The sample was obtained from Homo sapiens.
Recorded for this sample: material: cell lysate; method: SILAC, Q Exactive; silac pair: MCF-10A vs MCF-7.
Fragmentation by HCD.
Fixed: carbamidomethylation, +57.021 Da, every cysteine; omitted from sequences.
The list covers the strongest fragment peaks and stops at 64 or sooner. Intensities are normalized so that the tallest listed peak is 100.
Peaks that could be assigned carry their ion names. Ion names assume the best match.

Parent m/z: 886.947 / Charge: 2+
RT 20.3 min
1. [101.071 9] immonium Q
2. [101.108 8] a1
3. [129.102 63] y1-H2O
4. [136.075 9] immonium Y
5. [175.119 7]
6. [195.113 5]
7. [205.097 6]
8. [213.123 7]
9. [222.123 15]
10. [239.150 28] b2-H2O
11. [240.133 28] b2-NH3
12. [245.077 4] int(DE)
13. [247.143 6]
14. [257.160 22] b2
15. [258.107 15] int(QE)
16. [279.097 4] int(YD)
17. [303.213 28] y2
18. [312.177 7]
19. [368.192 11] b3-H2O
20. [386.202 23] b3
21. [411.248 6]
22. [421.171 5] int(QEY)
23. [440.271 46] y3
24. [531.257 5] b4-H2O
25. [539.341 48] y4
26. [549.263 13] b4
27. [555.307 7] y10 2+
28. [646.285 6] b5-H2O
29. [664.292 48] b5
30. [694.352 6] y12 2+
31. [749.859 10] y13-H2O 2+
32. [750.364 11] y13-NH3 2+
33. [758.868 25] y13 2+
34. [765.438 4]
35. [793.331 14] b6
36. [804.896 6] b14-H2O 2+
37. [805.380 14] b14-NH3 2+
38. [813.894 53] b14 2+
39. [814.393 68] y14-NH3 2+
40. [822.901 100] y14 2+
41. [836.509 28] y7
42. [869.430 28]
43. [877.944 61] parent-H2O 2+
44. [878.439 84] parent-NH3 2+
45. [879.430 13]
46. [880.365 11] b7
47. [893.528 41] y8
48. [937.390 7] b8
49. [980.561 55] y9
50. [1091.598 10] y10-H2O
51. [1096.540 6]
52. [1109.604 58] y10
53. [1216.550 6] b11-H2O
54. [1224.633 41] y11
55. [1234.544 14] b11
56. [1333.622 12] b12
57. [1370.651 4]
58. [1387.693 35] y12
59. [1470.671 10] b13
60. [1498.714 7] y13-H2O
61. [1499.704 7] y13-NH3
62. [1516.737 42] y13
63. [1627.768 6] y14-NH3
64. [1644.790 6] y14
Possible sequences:
1. KQEYDESGPSIVHRK: confident, 99%
PTMs: none
Molecular formula: C76H121N23O26
Intensity explained: 92%
Observed mass: 1771.879 Da
Order taken from the database: P9-I11